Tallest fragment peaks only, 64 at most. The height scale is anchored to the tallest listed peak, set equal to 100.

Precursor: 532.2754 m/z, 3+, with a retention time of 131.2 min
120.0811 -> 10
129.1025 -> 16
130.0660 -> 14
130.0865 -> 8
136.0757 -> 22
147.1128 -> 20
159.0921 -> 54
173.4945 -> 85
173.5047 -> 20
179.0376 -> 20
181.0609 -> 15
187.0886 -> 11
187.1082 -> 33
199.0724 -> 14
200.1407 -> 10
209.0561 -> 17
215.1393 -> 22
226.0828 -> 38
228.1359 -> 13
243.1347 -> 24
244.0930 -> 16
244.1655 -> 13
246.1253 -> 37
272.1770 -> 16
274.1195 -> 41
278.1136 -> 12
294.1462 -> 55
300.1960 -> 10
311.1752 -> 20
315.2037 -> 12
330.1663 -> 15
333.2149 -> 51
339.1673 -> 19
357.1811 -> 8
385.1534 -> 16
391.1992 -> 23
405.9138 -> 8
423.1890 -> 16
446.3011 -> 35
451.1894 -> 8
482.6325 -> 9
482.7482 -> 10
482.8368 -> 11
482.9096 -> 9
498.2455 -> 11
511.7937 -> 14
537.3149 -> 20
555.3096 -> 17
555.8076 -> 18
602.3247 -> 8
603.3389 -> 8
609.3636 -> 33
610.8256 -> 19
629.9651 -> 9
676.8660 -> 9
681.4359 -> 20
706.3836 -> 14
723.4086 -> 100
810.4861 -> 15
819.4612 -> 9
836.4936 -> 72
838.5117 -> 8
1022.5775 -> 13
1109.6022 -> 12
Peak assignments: y1 +K at 147.1128 | y2 +K(+58.01) at 333.2149 | y3 +L at 446.3011 | y4 +Y at 609.3636 | y5 +N at 723.4086 | y6 +L at 836.4936 | y7 +W at 1022.5775 | y7^2 at 511.7937 | y8 +S at 1109.6022 | y8^2 at 555.3096 | b2 +EN at 244.0930 | b3 +L at 357.1811 | y1-H2O at 129.1025 | y1-NH3 at 130.0865 | y2-H2O at 315.2037 | y3-NH3^2 at 215.1393 | y5-NH3 at 706.3836 | y6-NH3 at 819.4612 | y9-H2O^2 at 610.8256 | b2-H2O at 226.0828 | b3-H2O at 339.1673 | int. NL-CO at 200.1407 | int. NL at 228.1359 | int. LE at 243.1347 | int. SW-CO at 246.1253 | int. SW at 274.1195 | int. NY at 278.1136 | int. LK(+58.01) at 300.1960 | int. LES at 330.1663 | int. LNY at 391.1992 | Imm-Y at 136.0757 | Imm-W at 159.0921 | y8^2 M+1 at 555.8076
Putative peptide: ENLESWLNYLK(+58.01)K (75%)

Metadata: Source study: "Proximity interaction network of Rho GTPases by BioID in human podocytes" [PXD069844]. Sample source (organism): Homo sapiens. Recorded for this sample: material: immortalized podocytes, streptavidin pulldown; treatment: BioID bait Cdc42; genotype: wild type. The digestion used trypsin. The instrument was Orbitrap Fusion.